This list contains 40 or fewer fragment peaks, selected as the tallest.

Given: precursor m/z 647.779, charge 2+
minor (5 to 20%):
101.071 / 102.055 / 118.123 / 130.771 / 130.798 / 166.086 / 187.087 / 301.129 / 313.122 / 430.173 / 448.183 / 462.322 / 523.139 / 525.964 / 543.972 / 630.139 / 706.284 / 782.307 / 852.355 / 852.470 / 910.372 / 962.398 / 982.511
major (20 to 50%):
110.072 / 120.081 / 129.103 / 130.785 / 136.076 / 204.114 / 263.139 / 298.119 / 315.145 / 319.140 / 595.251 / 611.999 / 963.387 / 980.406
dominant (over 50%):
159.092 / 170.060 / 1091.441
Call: WQQEQFEHY (confidence 99%)
Calculated mass: 1293.5415 Da | Explained intensity: 57% | Bonds covered: 5 of 8 | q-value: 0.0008
Matched peaks:
imm(Q): 101.071
imm(E): 102.055
imm(H): 110.072
imm(F): 120.081
imm(Y): 136.076
imm(W): 159.092
b2-NH3: 298.119
y2-H2O: 301.129
b2: 315.145
y2: 319.140
y3-H2O: 430.173
y3: 448.183
y4: 595.251
y5-NH3: 706.284
y6: 852.355
y7-H2O: 962.398
y7-NH3: 963.387
y7: 980.406
y8-NH3: 1091.441

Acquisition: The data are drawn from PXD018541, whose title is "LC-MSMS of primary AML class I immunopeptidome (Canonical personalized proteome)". The analysed material came from Homo sapiens. Sample conditions: material: leukemic blasts; clinical group: acute myeloid leukemia; extract: MHC class I peptides. No protease step here; the peptides were measured undigested. Source instrument: Q Exactive HF.